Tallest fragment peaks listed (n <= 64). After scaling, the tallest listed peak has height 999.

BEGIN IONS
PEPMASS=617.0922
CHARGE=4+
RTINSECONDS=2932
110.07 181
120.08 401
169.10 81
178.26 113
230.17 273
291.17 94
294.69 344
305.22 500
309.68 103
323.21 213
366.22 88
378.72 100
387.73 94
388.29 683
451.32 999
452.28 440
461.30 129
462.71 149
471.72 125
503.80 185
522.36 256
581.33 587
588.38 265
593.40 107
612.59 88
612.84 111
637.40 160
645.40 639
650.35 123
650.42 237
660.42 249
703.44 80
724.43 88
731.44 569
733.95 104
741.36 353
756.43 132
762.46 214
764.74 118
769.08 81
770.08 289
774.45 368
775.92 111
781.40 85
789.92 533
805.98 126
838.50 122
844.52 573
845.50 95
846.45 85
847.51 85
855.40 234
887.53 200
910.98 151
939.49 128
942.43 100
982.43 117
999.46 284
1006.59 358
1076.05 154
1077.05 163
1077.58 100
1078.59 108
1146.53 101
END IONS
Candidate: [TMTpro]-FEC[Carbamidomethyl]NSGFK[TMTpro]IEGHK[TMTpro] (confidence 0.99)
Modifications: a TMTpro tag on the N-terminus, carbamidomethylation on C3, a TMTpro tag on K8 and a TMTpro tag on K13
Formula: C92[13C]21H176N22[15N]6O30S
Explained intensity: 60%
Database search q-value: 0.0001
From protein: Complement factor H (Cfh, P06909)
Protein positions: 176-188
Protein's organism: Mus musculus
Identified fragments:
ion	m/z
imm H	110.07
imm F	120.08
y2^2+	294.69
tag ion	305.22
y3^2+	323.21
y4-H2O^2+	378.72
y4^2+	387.73
y1	451.32
b1	452.28
b2	581.33
y2	588.38
precursor-H2O^4+	612.59
precursor-NH3^4+	612.84
GFK[TMTpro] internal	637.40
y3	645.40
y6^2+	660.42
SGFK[TMTpro] internal	724.43
y7^2+	733.95
b3	741.36
y4-H2O	756.43
y8^2+	762.46
y4	774.45
b8-NH3^2+	781.40
b8^2+	789.92
y9^2+	805.98
b9^2+	846.45
b4	855.40
y5	887.53
b10^2+	910.98
b11^2+	939.49
b5	942.43
b6-NH3	982.43
b6	999.46
b7	1146.53

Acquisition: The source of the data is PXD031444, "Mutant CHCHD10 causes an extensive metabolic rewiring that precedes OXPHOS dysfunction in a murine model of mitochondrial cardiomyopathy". Source species: Mus musculus. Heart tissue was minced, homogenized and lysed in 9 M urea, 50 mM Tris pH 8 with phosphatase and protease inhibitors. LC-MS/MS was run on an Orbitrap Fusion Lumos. Recorded for this sample: material: heart. Proteins were cut into peptides with trypsin. MS2 spectra: HCD, acquired on Orbitrap Fusion Lumos.